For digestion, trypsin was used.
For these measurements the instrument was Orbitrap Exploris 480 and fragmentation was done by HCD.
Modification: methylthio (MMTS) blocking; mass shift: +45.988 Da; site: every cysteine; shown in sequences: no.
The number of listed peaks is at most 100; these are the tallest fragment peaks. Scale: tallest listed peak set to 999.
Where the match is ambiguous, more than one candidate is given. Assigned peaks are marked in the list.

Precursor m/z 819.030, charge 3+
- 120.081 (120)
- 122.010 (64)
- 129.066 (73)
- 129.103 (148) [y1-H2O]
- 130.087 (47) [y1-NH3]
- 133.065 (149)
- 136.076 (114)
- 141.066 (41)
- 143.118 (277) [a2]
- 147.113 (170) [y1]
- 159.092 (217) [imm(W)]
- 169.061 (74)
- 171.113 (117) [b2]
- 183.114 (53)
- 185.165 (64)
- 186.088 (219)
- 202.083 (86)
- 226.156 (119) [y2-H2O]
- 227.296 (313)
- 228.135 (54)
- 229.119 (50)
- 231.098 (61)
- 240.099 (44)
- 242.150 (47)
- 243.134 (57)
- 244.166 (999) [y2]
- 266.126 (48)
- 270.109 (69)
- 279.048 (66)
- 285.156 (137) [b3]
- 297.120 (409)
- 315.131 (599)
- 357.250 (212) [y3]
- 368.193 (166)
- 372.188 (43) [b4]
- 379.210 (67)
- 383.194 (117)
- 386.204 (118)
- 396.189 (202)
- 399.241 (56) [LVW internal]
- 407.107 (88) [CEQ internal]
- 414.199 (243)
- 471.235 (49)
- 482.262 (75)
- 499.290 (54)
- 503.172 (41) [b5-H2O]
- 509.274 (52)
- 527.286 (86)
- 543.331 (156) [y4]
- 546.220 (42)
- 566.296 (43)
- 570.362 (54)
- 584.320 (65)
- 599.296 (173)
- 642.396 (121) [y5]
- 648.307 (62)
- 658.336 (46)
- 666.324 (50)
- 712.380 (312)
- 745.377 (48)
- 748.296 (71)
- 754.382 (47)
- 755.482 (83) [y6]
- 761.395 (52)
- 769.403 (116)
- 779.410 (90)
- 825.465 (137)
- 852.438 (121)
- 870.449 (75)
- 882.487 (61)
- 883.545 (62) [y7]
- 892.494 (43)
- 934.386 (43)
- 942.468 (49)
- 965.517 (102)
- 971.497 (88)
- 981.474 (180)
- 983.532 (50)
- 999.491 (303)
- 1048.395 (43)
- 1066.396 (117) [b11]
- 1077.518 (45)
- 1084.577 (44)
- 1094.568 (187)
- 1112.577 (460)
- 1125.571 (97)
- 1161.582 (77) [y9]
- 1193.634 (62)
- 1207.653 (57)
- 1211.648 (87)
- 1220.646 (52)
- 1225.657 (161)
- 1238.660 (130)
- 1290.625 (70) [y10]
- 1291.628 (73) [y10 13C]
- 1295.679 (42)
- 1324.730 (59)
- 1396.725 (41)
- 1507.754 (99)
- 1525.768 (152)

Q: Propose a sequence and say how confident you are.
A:
1. GINSCSGTGNEVECEQLVWIPK	99%